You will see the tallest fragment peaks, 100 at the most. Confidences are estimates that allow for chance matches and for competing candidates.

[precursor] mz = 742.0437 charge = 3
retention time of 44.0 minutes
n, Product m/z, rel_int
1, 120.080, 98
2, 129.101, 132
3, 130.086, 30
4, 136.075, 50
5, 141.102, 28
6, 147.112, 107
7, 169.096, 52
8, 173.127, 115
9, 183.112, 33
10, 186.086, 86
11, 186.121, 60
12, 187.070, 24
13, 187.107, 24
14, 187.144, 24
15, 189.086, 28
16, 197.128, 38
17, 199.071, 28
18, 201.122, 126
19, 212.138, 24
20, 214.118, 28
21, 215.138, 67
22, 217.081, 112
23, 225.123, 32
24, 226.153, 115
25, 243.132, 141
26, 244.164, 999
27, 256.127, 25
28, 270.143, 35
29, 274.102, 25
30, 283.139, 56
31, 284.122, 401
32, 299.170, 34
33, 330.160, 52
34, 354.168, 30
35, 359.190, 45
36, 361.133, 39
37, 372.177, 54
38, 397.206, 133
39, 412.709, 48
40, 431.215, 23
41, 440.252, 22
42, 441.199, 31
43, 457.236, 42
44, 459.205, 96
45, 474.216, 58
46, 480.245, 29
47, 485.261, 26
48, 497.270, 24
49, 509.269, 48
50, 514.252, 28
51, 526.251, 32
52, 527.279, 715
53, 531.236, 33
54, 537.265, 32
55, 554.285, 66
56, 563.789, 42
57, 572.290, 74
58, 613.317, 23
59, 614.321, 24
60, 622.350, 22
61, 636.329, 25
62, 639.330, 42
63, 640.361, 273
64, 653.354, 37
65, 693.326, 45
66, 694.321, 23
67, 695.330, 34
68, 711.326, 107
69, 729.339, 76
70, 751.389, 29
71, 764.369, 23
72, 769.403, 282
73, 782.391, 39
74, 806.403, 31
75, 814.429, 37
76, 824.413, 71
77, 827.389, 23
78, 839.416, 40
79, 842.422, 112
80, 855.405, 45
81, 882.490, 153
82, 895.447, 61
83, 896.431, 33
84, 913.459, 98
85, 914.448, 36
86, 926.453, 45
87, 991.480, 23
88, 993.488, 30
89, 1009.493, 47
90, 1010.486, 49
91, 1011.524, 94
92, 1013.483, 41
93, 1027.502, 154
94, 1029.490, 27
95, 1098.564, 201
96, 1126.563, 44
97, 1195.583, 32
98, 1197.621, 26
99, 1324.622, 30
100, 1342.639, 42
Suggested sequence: LSSGEGPTLANVSELELPADPK, almost certain, 99%
Modified residues: none
Calculated mass: 2223.1271 Da
Precursor error: -8.0 ppm
Intensity explained: 80%
Bonds covered: 16 of 21
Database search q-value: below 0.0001
Protein match: Fibroblast growth factor receptor 3 (FGFR3, P22607)
Protein positions: 443-464
Precursor neutral mass: 2223.109 Da
Stretches of unproven order: L1-S2, S3-E5, P7-T8, P18-A19
Assigned peaks: 147.112 [y1 +K] | 244.164 [y2 +P] | 359.190 [y3 +D] | 527.279 [y5 +PA] | 640.361 [y6 +L] | 769.403 [y7 +E] | 882.490 [y8 +L] | 1011.524 [y9 +E] | 1098.564 [y10 +S] | 1197.621 [y11 +V] | 201.122 [b2 +LS] | 474.216 [b5 +SGE] | 531.236 [b6 +G] | 729.339 [b8 +PT] | 842.422 [b9 +L] | 913.459 [b10 +A] | 1027.502 [b11 +N] | 1126.563 [b12 +V] | 1342.639 [b14 +SE] | 129.101 [y1-H2O] | 130.086 [y1-NH3] | 226.153 [y2-H2O] | 509.269 [y5-H2O] | 622.350 [y6-H2O] | 751.389 [y7-H2O] | 497.270 [y9-H2O^2+] | 183.112 [b2-H2O] | 270.143 [b3-H2O] | 711.326 [b8-H2O] | 824.413 [b9-H2O] | 895.447 [b10-H2O] | 1009.493 [b11-H2O] | 1195.583 [b13-H2O] | 1324.622 [b14-H2O] | 173.127 [a2] | 814.429 [a9] | 141.102 [internal PA-CO] | 169.096 [internal PA] | 186.086 [internal AN] | 186.121 [internal NV-CO] | 187.070 [internal GE] | 187.107 [internal VS] | 187.144 [internal TL-CO] | 189.086 [internal SE-CO] | 197.128 [internal TL-H2O] | 199.071 [internal SE-H2O] | 214.118 [internal NV] | 215.138 [internal TL] | 217.081 [internal SE] | 225.123 [internal EL-H2O] | 243.132 [internal EL] | 256.127 [internal GPT] | 274.102 [internal SGE] | 284.122 [internal EGP] | 299.170 [internal LAN] | 361.133 [internal SSGE] | 372.177 [internal ELE] | 397.206 [internal LPAD] | 459.205 [internal SELE] | 485.261 [internal ELEL]

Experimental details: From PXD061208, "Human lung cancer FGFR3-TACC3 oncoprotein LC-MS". The sample material stems from Homo sapiens. The study looks for interaction partners that may mediate oncogenesis driven by the FGFR3-TACC3 fusion in lung cancer. FLAG immunoprecipitates from A549 cells expressing FGFR3 or one of two FGFR3-TACC3 fusion variants (FTS, FTL) were analysed by label-free quantitative proteomics. Sample details: strain: A549; material: cell lysate immunoprecipitate; extract: anti-FLAG immunoprecipitation. Proteins were proteolysed with trypsin. Note that the data were acquired on Orbitrap Exploris 480 with HCD fragmentation.